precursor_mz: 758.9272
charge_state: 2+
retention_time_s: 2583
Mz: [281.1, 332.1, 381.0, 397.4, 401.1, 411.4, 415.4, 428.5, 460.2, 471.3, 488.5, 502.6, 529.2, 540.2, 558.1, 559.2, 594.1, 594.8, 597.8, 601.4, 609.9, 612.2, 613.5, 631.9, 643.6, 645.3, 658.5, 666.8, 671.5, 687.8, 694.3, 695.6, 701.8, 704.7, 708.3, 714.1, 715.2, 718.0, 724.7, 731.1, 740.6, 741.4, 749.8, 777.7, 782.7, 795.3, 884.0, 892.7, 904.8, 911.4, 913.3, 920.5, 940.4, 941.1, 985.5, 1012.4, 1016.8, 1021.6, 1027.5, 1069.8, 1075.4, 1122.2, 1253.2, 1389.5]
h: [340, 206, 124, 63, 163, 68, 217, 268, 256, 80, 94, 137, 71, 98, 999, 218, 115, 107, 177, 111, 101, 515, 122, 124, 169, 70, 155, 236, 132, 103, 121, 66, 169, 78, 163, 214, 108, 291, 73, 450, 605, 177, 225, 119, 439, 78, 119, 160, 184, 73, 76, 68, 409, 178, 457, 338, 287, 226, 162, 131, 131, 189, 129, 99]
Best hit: TVIQGLFSIPENAK
Conf.: very likely
Chemical formula: C69H113N17O21 | Monoisotopic mass: 1515.8297 Da | Error: +6.7 ppm | Intensity explained: 23% | Backbone bonds with an ion: 5 of 13 | From protein: DNA repair protein RecN (C8U37_10989, A0A2T5IKI4) | Position in protein: 62-75 | Observed mass: 1515.840 Da | Order not shown by the fragments: V2-Q4, G5-L6, F7-I9, P10-E11, N12-K14
Ions assigned:
558.1: y5
612.2: b6
749.8: precursor-H2O++
559.2: y5 13C
332.1: y3
741.4: b7-H2O or y7-NH3
708.3: y13++
1075.4: y10
594.1: b6-H2O
529.2: y10-H2O++

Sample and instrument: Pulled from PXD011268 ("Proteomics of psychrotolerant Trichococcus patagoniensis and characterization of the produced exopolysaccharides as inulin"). The origin of the sample is Trichococcus patagoniensis. Proteins were digested with trypsin. Instrument and fragmentation method: LTQ Orbitrap, CID. MS2 resolution: low (0.5 m/z tolerance).